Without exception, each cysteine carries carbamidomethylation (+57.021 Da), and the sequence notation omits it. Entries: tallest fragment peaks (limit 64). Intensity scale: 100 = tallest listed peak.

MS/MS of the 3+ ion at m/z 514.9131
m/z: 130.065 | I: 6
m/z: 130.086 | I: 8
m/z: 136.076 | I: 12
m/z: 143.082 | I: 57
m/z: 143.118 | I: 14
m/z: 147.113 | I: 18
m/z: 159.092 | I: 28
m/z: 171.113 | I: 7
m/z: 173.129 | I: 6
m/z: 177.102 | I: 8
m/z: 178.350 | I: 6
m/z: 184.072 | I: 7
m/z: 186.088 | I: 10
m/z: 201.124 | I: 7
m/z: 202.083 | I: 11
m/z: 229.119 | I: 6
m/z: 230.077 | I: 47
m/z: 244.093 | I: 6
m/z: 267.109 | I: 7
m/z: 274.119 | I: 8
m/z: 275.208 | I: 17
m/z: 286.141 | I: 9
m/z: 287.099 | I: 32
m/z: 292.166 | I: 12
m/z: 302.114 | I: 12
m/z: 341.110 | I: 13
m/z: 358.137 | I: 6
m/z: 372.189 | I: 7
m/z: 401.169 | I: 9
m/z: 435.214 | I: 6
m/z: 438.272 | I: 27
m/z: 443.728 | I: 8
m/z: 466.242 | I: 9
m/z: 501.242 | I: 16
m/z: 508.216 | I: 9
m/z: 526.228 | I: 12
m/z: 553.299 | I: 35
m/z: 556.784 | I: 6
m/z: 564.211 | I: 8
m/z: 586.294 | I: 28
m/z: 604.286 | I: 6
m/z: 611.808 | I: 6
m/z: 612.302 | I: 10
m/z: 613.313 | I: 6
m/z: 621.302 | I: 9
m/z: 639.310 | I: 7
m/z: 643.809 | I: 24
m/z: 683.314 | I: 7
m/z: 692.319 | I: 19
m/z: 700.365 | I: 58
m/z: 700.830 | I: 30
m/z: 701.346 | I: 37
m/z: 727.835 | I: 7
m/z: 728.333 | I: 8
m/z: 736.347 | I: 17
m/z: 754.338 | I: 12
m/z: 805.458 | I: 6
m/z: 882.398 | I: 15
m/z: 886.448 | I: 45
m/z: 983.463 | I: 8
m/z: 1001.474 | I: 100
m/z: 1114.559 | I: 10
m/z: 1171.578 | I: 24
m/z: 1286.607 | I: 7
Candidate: AANDGIDWFDYKK (0.99)
Modifications: none
Theoretical neutral mass: 1541.7151 Da
Precursor mass error: +1.6 ppm
Intensity explained: 79%
Bonds covered: 12 of 12
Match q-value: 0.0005
Neutral mass: 1541.717 Da
Residues whose order the peaks leave open: none
Fragment ions: y7 (1001.474), y5 (700.365), b2 (143.082), internal ND (230.077), y6 (886.448), y4 (553.299), internal NDG (287.099), y11^2 (700.830), imm(W) (159.092), y9^2 (586.294), y3 (438.272), y10^2 (643.809), y9 (1171.578), y11-17^2 (692.319), y1 (147.113), y2 (275.208), y12^2 (736.347), y7^2 (501.242), internal GI-28 (143.118), internal DW (302.114), imm(Y) (136.076), internal YK (292.166), internal ND-28 (202.083), y8 (1114.559), internal AN (186.088), internal DGI (286.141), internal DGID (401.169), internal DW-28 (274.119), y6^2 (443.728), y7-18 (983.463), internal DWFD (564.211), y12-17^2 isotope (728.333), y1-17 (130.086), internal ID-28 (201.124), internal GI (171.113), y10 (1286.607), y12-17^2 (727.835), internal ID (229.119), internal ANDG (358.137), y6-17^2 (435.214)

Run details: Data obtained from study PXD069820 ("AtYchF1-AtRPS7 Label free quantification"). Organism: Arabidopsis thaliana. The sample: material: whole seedlings; time: 11 days old. Protease for the digest: trypsin. Fragment spectra were generated by HCD and measured on Orbitrap Fusion Lumos.